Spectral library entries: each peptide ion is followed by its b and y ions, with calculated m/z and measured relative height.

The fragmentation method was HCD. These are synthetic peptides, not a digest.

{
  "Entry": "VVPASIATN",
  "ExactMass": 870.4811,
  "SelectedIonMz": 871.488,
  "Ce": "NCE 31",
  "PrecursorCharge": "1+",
  "mass": [133.061, 199.144, 234.108, 296.197, 305.146, 367.234, 418.230, 454.266, 505.262, 567.350, 638.387, 673.352, 739.435, 772.420],
  "relInt": [10.0, 14.0, 28.0, 8.0, 12.0, 11.0, 7.0, 23.0, 16.0, 12.0, 6.0, 100.0, 3.0, 4.0],
  "label": ["y1+", "b2+", "y2+", "b3+", "y3+", "b4+", "y4+", "b5+", "y5+", "b6+", "b7+", "y7+", "b8+", "y8+"]
}

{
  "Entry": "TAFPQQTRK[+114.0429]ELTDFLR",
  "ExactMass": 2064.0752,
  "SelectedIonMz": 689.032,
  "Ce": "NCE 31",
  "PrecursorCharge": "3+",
  "mass": [173.092, 175.119, 320.160, 435.271, 550.298, 646.359, 651.346, 696.883, 760.913, 764.430, 824.942, 873.468, 947.003, 982.521],
  "relInt": [17.0, 3.0, 4.0, 7.0, 2.0, 2.0, 3.0, 4.0, 11.0, 3.0, 14.0, 100.0, 20.0, 3.0],
  "label": ["b2+", "y1+", "b3+", "y3+", "y4+", "y9++", "y5+", "y10++", "y11++", "y6+", "y12++", "y13++", "y14++", "y15++"]
}

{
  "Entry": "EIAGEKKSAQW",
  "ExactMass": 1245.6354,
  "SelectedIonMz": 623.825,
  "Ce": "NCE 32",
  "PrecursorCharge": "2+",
  "mass": [205.097, 243.134, 314.171, 333.156, 467.243, 502.762, 521.780, 559.304, 619.320, 747.415, 756.425, 843.457, 876.457, 914.494, 933.479, 1004.516, 1042.553],
  "relInt": [29.0, 56.0, 8.0, 9.0, 15.0, 90.0, 28.0, 29.0, 22.0, 33.0, 7.0, 6.0, 11.0, 13.0, 50.0, 100.0, 13.0],
  "label": ["y1+", "b2+", "b3+", "y2+", "y8++", "y9++", "b10++", "y10++", "y5+", "y6+", "b7+", "b8+", "y7+", "b9+", "y8+", "y9+", "b10+"]
}

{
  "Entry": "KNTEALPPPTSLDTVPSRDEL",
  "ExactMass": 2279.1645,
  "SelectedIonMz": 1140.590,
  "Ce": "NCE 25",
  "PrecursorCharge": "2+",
  "mass": [243.145, 344.193, 473.235, 544.273, 657.357, 716.357, 754.409, 763.888, 812.415, 851.462, 916.473, 1010.521, 1031.500, 1075.042, 1364.706, 1623.822],
  "relInt": [3.0, 2.0, 4.0, 8.0, 100.0, 17.0, 10.0, 1.0, 16.0, 2.0, 9.0, 4.0, 2.0, 2.0, 2.0, 2.0],
  "label": ["b2+", "b3+", "b4+", "b5+", "b6+", "y6+", "b7+", "y14++", "y15++", "b8+", "y8+", "b19++", "y9+", "b20++", "b13+", "y15+"]
}

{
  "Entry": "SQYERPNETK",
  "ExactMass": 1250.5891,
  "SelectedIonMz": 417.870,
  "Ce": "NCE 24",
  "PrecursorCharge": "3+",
  "mass": [147.113, 216.098, 248.160, 372.704, 437.225, 518.757, 582.786, 588.299, 761.358],
  "relInt": [3.0, 16.0, 11.0, 4.0, 10.0, 100.0, 5.0, 2.0, 1.0],
  "label": ["y1+", "b2+", "y2+", "y6++", "y7++", "y8++", "y9++", "y5+", "b6+"]
}

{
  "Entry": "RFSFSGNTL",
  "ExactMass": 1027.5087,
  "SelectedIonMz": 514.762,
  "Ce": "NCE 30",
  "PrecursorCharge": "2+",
  "mass": [132.102, 233.150, 304.177, 391.209, 398.690, 449.214, 538.277, 625.309, 682.331, 796.374, 897.421],
  "relInt": [25.0, 28.0, 2.0, 8.0, 1.0, 30.0, 30.0, 38.0, 49.0, 100.0, 30.0],
  "label": ["y1+", "y2+", "b2+", "b3+", "b7++", "b8++", "b4+", "b5+", "b6+", "b7+", "b8+"]
}

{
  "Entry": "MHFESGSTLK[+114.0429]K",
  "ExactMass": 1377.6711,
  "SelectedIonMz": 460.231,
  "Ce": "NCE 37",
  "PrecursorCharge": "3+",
  "mass": [147.113, 269.107, 273.112, 316.628, 389.251, 416.175, 502.335, 545.218, 603.382, 632.250, 689.271, 690.414, 776.303, 834.468, 877.351],
  "relInt": [11.0, 100.0, 2.0, 1.0, 14.0, 35.0, 7.0, 15.0, 5.0, 5.0, 10.0, 6.0, 3.0, 2.0, 1.0],
  "label": ["y1+", "b2+", "b4++", "b5++", "y2+", "b3+", "y3+", "b4+", "y4+", "b5+", "b6+", "y5+", "b7+", "y7+", "b8+"]
}

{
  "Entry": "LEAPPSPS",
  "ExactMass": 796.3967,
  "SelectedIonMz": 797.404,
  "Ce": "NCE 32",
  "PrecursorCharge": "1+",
  "mass": [203.103, 243.134, 290.135, 314.171, 387.187, 411.224, 484.240, 555.277, 595.309],
  "relInt": [8.0, 3.0, 3.0, 4.0, 6.0, 2.0, 100.0, 8.0, 5.0],
  "label": ["y2+", "b2+", "y3+", "b3+", "y4+", "b4+", "y5+", "y6+", "b6+"]
}

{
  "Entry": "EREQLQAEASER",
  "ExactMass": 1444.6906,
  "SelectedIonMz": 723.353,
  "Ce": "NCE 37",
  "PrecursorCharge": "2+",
  "mass": [175.119, 286.151, 304.162, 391.194, 415.194, 428.220, 462.231, 492.741, 543.252, 591.273, 656.336, 658.831, 662.310, 784.395, 790.369, 855.432, 903.453, 984.474, 1031.512, 1055.512, 1142.544, 1160.554, 1271.586],
  "relInt": [91.0, 25.0, 12.0, 12.0, 15.0, 7.0, 72.0, 7.0, 14.0, 19.0, 14.0, 100.0, 48.0, 23.0, 50.0, 20.0, 49.0, 53.0, 30.0, 16.0, 24.0, 45.0, 29.0],
  "label": ["y1+", "b2+", "y2+", "y3+", "b3+", "b7++", "y4+", "b8++", "b4+", "y5+", "b5+", "y11++", "y6+", "b6+", "y7+", "b7+", "y8+", "b8+", "y9+", "b9+", "b10+", "y10+", "b11+"]
}

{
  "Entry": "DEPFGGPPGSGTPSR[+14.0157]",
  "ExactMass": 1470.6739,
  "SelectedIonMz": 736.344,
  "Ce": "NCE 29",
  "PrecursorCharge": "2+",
  "mass": [189.135, 245.077, 342.130, 373.219, 386.701, 435.227, 463.738, 492.249, 531.289, 546.219, 565.783, 603.241, 614.309, 618.321, 675.342, 772.395, 869.448, 926.469, 983.490, 1130.559, 1227.612],
  "relInt": [1.0, 6.0, 5.0, 5.0, 2.0, 36.0, 2.0, 1.0, 4.0, 4.0, 3.0, 5.0, 100.0, 3.0, 3.0, 12.0, 32.0, 18.0, 29.0, 7.0, 4.0],
  "label": ["y1+", "b2+", "b3+", "y3+", "y8++", "y9++", "y10++", "y11++", "y5+", "b5+", "y12++", "b6+", "y13++", "y6+", "y7+", "y8+", "y9+", "y10+", "y11+", "y12+", "y13+"]
}

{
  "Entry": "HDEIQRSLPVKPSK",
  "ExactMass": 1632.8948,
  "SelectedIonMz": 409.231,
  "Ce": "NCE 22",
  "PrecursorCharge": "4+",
  "mass": [331.198, 490.251, 538.778, 588.312],
  "relInt": [60.0, 100.0, 20.0, 100.0],
  "label": ["y3+", "b8++", "b9++", "b10++"]
}

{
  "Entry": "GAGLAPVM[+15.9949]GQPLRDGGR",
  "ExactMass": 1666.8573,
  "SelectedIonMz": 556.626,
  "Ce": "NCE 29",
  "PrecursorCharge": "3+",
  "mass": [129.066, 175.119, 186.087, 289.162, 299.171, 370.208, 478.257, 551.775, 601.309, 649.835, 685.354, 741.896, 770.407],
  "relInt": [3.0, 1.0, 8.0, 8.0, 7.0, 7.0, 4.0, 6.0, 5.0, 100.0, 53.0, 3.0, 12.0],
  "label": ["b2+", "y1+", "b3+", "y3+", "b4+", "b5+", "y9++", "y10++", "y11++", "y12++", "y13++", "y14++", "y15++"]
}

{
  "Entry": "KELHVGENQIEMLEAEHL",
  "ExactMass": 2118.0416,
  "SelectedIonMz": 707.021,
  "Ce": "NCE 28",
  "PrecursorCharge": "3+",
  "mass": [132.102, 269.161, 398.203, 454.235, 469.241, 508.288, 518.265, 574.807, 598.283, 607.356, 639.328, 704.848, 711.367, 761.390, 793.420, 842.408, 874.917, 907.463, 971.450, 994.481, 1035.522, 1084.534, 1148.606],
  "relInt": [22.0, 41.0, 14.0, 15.0, 22.0, 10.0, 100.0, 42.0, 30.0, 22.0, 42.0, 19.0, 33.0, 12.0, 7.0, 43.0, 13.0, 14.0, 70.0, 14.0, 22.0, 16.0, 8.0],
  "label": ["y1+", "y2+", "y3+", "b8++", "y4+", "b4+", "b9++", "b10++", "y5+", "b5+", "b11++", "b12++", "y6+", "b13++", "b7+", "y7+", "y15++", "b8+", "y8+", "b17++", "b9+", "y9+", "b10+"]
}

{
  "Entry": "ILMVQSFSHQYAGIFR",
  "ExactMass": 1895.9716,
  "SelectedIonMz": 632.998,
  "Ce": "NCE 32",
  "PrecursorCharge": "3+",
  "mass": [175.119, 227.175, 322.187, 358.216, 492.293, 496.259, 539.775, 563.330, 613.309, 656.825, 703.350, 720.855, 726.393, 770.389, 819.443, 835.909, 854.452, 892.451, 991.511, 1078.543, 1225.611, 1312.643, 1440.702],
  "relInt": [32.5, 100.0, 15.0, 17.5, 16.2, 20.0, 13.7, 25.0, 12.5, 43.8, 12.5, 40.0, 32.5, 73.7, 5.0, 97.5, 37.5, 26.2, 30.0, 35.0, 16.2, 28.8, 6.2],
  "label": ["y1+", "b2+", "y2+", "b3+", "y4+", "y8++", "y9++", "y5+", "y10++", "y11++", "b12++", "y12++", "y6+", "y13++", "b7+", "y14++", "y7+", "y15++", "y8+", "y9+", "y10+", "y11+", "y12+"]
}